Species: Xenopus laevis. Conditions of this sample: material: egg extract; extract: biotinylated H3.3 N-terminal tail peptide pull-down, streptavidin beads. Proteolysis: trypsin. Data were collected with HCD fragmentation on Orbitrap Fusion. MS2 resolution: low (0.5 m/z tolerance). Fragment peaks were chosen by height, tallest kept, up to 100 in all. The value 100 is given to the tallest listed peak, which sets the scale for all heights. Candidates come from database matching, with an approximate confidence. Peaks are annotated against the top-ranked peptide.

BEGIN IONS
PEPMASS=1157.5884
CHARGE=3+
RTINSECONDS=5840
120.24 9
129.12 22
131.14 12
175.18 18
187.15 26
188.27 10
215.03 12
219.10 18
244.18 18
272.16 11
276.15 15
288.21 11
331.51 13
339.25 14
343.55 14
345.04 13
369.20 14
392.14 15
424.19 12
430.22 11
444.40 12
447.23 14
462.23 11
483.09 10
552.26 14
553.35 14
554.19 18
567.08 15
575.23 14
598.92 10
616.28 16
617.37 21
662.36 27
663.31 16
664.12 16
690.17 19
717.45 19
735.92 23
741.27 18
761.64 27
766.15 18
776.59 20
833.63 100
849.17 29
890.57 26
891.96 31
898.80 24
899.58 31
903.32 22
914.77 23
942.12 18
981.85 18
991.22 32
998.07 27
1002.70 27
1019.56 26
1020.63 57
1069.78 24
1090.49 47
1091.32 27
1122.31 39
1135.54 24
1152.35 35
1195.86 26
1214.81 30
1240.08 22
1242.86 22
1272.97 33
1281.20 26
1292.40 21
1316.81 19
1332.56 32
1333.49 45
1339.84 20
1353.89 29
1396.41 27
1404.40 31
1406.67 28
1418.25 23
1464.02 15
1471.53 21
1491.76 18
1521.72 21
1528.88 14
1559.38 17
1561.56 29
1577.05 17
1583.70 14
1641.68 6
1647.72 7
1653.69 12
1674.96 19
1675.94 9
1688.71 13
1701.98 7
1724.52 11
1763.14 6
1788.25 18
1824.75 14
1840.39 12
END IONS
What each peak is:
b16^2+	833.63
y11	1090.49
b19^2+	991.22
y13	1332.56
y7	662.36
y11 iso1	1091.32
y8	761.64
b27-H2O^2+	1396.41
y10	1019.56
y9	890.57
a2 or y2-NH3	187.15
y18^2+	903.32
y1-H2O	129.12
y17	1674.96
b13^2+ or b20^3+	690.17
a3	244.18
b12^2+	616.28
y6	575.23
b11^2+	552.26
b2	215.03
y6^2+	288.21
y5	462.23
b3	272.16
imm F	120.24
y17 iso1	1675.94
b16-H2O	1647.72
Best candidate: TIGAKPVAHIDQFTADMLASAELAEEVSLNGSGK
ID confidence: very strong, 99%
Elemental formula: C150H244N40O52S
Precursor mass error: +1.0 ppm
Backbone bonds with an ion: 15 of 33
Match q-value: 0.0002
Protein match: T-complex protein 1 subunit delta (cct4.L, Q6GN66)
Position in protein: 339-372
Stretches of unproven order: T1-I2, A4-D11, F13-D16, L18-A19, S20-A21, E22-L23, N30-K34